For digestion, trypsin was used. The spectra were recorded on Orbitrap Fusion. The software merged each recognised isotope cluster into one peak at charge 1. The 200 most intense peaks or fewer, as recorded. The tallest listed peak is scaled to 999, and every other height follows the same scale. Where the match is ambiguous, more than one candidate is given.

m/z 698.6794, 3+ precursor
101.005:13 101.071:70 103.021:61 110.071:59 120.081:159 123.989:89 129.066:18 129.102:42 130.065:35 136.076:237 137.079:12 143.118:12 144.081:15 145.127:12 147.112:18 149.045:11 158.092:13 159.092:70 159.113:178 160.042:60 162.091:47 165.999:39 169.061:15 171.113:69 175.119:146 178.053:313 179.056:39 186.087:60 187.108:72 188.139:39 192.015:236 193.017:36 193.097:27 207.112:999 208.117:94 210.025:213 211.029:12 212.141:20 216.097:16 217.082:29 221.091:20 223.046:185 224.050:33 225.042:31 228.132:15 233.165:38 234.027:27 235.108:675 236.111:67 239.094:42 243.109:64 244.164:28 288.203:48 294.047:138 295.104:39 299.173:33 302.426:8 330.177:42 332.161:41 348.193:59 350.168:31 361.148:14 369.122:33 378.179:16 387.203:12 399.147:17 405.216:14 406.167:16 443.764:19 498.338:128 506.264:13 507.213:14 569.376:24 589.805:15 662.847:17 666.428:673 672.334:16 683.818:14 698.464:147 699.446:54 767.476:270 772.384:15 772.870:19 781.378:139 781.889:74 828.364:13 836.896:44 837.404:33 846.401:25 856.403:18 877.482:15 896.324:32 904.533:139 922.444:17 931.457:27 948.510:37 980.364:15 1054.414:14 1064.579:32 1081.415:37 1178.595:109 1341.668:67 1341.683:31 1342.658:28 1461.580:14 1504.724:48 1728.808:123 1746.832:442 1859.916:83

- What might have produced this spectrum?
  SFIGQGYYNC(+57.02)HTPAPILR (near certain, 99%)

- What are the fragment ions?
  175.119 (y1), 288.203 (y2), 498.338 (y4), 569.376 (y5), 666.428 (y6), 767.476 (y7), 904.533 (y8), 1178.595 (y10), 589.805 (y10^2), 1341.668 (y11), 1504.724 (y12), 781.378 (y13^2), 1746.832 (y15), 1859.916 (y16), 235.108 (b2), 348.193 (b3), 405.216 (b4), 158.092 (y1-17), 443.764 (y8-18^2), 772.384 (y13-18^2), 772.870 (y13-17^2), 836.896 (y14-17^2), 1728.808 (y15-18), 330.177 (b3-18), 387.203 (b4-18), 207.112 (a2), 143.118 (int IG-28), 171.113 (int IG), 186.087 (int GQ), 193.097 (int GY-28), 221.091 (int GY), 243.109 (int GQG), 299.173 (int IGQ), 101.071 (Q immonium), 110.071 (H immonium), 120.081 (F immonium), 136.076 (Y immonium), 137.079 (Y immonium 13C), 208.117 (a2 13C), 236.111 (b2 13C), 837.404 (y14-17^2 13C)

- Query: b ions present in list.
  b2, b3 and b4.

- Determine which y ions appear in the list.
  y1, y2, y4, y5, y6, y7, y8, y10, y11, y12, y13, y15 and y16.

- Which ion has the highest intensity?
  The annotation at m/z 207.112 is a2, which stands for the first 2 residues (SF), charge 1+, minus CO.